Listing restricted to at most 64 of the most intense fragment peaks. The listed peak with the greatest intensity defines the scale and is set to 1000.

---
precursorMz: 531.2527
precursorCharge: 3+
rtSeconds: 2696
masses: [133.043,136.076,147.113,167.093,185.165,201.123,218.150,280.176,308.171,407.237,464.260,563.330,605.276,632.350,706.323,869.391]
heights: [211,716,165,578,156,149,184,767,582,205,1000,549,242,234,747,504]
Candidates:
1) [+57.0215]-HLVGVC[+57.0215]YTEEEAK [tentative, 55%]
2) H[+57.0215]LVGVC[+57.0215]YTEEEAK [doubtful, 15%]
3) anything else [doubtful, 30%]
These differ only in where the modification sits.
Precursor neutral mass: 1590.736 Da
Annotated peaks (top candidate):
464.260  b(4)
280.176  a(2)
706.323  y(6)
136.076  Imm-Y
308.171  b(2)
167.093  a(1)
563.330  b(5)
869.391  y(7)
605.276  y(5)
133.043  Imm-C(cam)
407.237  b(3)
218.150  y(2)
147.113  y(1)
201.123  y(2)-NH3

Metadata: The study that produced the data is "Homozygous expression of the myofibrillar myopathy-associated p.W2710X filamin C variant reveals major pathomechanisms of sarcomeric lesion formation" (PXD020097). This sample is of Mus musculus origin. Recorded for this sample: material: soleus muscle fiber sarcoplasm, laser-microdissected; extract: tryptic digest. The enzyme used for digestion was trypsin. The spectra were recorded on Q Exactive.